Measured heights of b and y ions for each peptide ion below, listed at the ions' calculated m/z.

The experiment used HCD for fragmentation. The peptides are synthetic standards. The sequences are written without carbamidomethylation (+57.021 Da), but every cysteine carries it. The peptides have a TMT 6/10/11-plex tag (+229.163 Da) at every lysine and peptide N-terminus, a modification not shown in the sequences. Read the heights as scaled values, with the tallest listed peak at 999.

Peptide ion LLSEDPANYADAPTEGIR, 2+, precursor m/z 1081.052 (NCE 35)
175.119: 140 (y1)
343.254: 390 (b1)
345.224: 190 (y3)
456.338: 240 (b2)
474.267: 20 (y4)
543.370: 120 (b3)
575.315: 20 (y5)
743.405: 999 (y7)
787.440: 839 (b5)
858.432: 50 (y8)
884.493: 20 (b6)
929.469: 50 (y9)
955.530: 60 (b7)
1069.573: 90 (b8)
1092.532: 50 (y10)
1206.575: 40 (y11)
1232.636: 40 (b9)
1277.612: 30 (y12)
1303.673: 20 (b10)
1374.665: 879 (y13)
1418.700: 150 (b11)
1489.737: 90 (b12)
1618.734: 20 (y15)
1705.766: 80 (y16)
1818.850: 60 (y17)
1986.986: 10 (b17)

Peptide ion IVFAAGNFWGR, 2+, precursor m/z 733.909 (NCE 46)
175.119: 490 (y1)
232.140: 160 (y2)
343.254: 999 (b1)
418.220: 130 (y3)
442.323: 599 (b2)
565.288: 90 (y4)
589.391: 450 (b3)
660.428: 420 (b4)
679.331: 40 (y5)
731.465: 160 (b5)
736.353: 70 (y6)
788.487: 210 (b6)
807.390: 70 (y7)
878.427: 80 (y8)
902.530: 150 (b7)
1025.495: 90 (y9)
1124.564: 90 (y10)

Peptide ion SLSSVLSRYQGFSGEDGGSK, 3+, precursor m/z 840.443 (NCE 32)
317.202: 166 (b1)
376.276: 222 (y1)
430.286: 166 (b2)
463.308: 55 (y2)
517.318: 55 (b3)
530.322: 111 (b8++)
577.351: 999 (y4)
604.350: 55 (b4)
692.378: 222 (y5)
703.419: 166 (b5)
777.927: 55 (b12++)
816.503: 111 (b6)
821.420: 111 (y6)
878.442: 111 (y7)
908.955: 55 (y15++)
914.476: 111 (b15++)
958.489: 55 (y16++)
965.474: 166 (y8)
971.989: 833 (b16++)
1002.005: 55 (y17++)
1045.521: 111 (y18++)
1102.063: 111 (y19++)
1169.564: 55 (y10)